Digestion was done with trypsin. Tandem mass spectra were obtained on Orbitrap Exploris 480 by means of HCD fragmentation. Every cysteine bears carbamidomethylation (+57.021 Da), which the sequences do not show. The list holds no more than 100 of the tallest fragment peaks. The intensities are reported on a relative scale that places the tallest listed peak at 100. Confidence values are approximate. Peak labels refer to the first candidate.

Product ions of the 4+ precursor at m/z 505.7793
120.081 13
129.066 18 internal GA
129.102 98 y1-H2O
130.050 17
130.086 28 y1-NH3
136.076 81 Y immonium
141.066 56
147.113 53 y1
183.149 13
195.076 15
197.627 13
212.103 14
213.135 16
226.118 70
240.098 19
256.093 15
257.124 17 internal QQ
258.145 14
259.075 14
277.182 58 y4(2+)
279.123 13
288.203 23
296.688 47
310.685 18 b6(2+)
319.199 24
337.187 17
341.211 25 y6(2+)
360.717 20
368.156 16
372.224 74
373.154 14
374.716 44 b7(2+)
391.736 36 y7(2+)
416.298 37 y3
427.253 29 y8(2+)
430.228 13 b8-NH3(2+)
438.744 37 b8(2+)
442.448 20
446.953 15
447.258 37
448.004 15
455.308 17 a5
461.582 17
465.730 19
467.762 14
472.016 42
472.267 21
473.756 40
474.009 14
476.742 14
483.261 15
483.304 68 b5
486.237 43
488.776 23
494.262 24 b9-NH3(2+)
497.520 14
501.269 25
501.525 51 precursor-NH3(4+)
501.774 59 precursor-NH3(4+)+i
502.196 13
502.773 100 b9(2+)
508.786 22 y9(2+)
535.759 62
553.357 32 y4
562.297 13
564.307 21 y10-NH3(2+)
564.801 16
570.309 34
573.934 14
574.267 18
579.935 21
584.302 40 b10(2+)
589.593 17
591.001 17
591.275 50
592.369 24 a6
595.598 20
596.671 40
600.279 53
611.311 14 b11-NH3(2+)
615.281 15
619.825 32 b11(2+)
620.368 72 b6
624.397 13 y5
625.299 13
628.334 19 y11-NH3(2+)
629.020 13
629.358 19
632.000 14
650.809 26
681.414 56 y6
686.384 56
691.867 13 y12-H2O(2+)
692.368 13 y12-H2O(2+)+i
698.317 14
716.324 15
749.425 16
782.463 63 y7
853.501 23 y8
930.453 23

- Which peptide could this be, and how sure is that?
  ARALAHQQQYATGAHLRK
Certainty: 0.99
Runners-up: none found

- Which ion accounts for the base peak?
  The ion b9(2+) accounts for m/z 502.773: the first 9 residues (ARALAHQQQ), charge 2+.

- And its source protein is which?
  Uncharacterized protein LOC113496173 isoform X1 (LOC113496173, A0A7E5VRZ5), residues 527 to 544.

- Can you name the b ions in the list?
  b5, b6, b7, b8, b9, b10 and b11.